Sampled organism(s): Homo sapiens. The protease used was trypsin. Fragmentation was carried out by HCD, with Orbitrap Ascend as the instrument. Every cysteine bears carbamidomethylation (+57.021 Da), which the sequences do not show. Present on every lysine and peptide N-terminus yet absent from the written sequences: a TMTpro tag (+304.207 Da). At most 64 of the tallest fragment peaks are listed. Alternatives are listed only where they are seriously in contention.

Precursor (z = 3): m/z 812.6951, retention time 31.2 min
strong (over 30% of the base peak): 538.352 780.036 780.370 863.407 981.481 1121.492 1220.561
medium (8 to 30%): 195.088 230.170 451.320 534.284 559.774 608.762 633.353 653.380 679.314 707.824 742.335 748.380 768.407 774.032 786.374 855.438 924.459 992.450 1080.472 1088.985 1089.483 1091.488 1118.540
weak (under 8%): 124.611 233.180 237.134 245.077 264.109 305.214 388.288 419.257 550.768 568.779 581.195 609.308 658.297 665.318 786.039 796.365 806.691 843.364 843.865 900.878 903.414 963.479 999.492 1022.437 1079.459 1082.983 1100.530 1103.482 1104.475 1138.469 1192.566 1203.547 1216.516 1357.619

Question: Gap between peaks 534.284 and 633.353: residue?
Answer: Here the gap is 99.069, a match for valine (V) with its residue mass of 99.068.

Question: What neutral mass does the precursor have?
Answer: A neutral mass of 2435.063 Da follows from (m/z − 1.00728) × 3.

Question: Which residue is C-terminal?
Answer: Lysine, i.e. K.

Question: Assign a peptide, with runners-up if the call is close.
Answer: NDVDDEEVHGS[Phospho]SDDSK
Estimated probability: 0.98

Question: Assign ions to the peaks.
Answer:
780.370: parent-H3PO4^3 13C
1121.492: b7
981.481: y7-H3PO4
1220.561: b8
780.036: parent-H3PO4^3
863.407: b5
538.352: y2
992.450: b6
534.284: b2
748.380: b4
559.774: y8-H3PO4^2
608.762: y8^2
653.380: y3
855.438: y5
924.459: y6-H3PO4
195.088: internal HG
1118.540: y8-H3PO4
633.353: b3
679.314: b9^2
742.335: b11-H3PO4^2
451.320: y1
707.824: b10^2
768.407: y4
900.878: b14-H3PO4^2
1192.566: a8
1079.459: y7
419.257: b1
609.308: y9-H3PO4^2
305.214: whole tag
806.691: parent-H2O^3
237.134: internal VH
658.297: y9^2
843.865: b13-H3PO4^2 13C
245.077: internal DE
1104.475: b7-NH3
1103.482: b7-H2O
1022.437: y6
1357.619: b9
843.364: b13-H3PO4^2
1216.516: y8

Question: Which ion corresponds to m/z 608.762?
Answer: The identity of the m/z 608.762 peak is y8^2: the last 8 residues (HGSSDDSK), charge 2+.

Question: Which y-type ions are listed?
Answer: y1, y2, y3, y4, y5, y6, y7, y8 and y9.

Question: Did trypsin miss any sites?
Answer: None were missed.

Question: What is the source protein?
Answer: Centromere protein C (CENPC, Q03188), residues 699 to 714.